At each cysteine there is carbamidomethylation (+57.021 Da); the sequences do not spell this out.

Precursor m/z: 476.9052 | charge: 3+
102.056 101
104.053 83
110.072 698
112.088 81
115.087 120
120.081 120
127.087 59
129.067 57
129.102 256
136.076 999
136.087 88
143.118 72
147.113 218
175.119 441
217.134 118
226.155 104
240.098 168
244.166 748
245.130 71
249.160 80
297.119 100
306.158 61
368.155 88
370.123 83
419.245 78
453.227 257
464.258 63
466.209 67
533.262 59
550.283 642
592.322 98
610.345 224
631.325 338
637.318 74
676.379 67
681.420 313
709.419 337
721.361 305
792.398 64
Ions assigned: 175.119 -> y1+ +R, 306.158 -> y2+ +M, 453.227 -> y3+ +F, 550.283 -> y4+ +P, 637.318 -> y5+ +S, 464.258 -> b5+, 592.322 -> b7+ +GA, 721.361 -> b8+ +E, 792.398 -> b9+ +A, 533.262 -> y4-NH3+, 115.087 -> a2+, 102.056 -> immonium E, 104.053 -> immonium M, 110.072 -> immonium H, 112.088 -> immonium R-NH3, 120.081 -> immonium F
Best match: AALHAGAEASPFMR (almost certain, 99%)
Formula: C62H97N19O18S
Mass error: -2.9 ppm
Bonds covered: 8 of 13

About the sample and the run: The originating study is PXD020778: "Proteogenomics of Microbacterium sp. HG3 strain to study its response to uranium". The sample comes from Microbacterium sp. Conditions of this sample: strain: HG3. The protease here was trypsin. The peptides were measured on Q Exactive HF.